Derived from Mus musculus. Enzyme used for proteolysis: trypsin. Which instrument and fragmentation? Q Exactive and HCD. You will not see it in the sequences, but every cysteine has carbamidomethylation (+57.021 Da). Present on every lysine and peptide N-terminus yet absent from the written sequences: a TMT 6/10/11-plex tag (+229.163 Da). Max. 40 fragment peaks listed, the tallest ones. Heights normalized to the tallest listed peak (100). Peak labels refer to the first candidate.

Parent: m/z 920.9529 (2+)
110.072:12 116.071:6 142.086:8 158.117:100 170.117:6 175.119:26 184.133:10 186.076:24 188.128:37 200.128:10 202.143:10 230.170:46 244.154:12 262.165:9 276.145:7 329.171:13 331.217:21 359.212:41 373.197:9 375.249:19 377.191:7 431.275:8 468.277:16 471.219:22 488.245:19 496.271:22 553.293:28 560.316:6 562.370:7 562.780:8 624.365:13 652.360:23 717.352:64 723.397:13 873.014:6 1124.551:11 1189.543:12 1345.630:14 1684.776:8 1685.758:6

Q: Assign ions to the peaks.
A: 175.119 [y1 +R], 488.245 [y4 +PSE], 717.352 [y7 +SAA], 1189.543 [y12], 1345.630 [y14 +GV], 359.212 [b1 +E], 496.271 [b2 +H], 553.293 [b3 +G], 652.360 [b4 +V], 723.397 [b5 +A], 1124.551 [b9], 562.780 [b9^2], 471.219 [y4-NH3], 331.217 [a1], 468.277 [a2], 624.365 [a4], 110.072 [imm. H], 230.170 [tag ion]

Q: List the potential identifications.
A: EHGVASQADSAAPSER (0.99)

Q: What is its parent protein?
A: DnaJ homolog subfamily C member 2 (Dnajc2, P54103), residues 528 to 543.

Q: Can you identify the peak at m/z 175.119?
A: Ion y1 is the peak at m/z 175.119: the last residue (R), charge 1+.

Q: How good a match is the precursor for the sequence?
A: We calculate m/z 920.9530, so the error is -0.1 ppm.

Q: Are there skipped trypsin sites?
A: Missed sites: 0.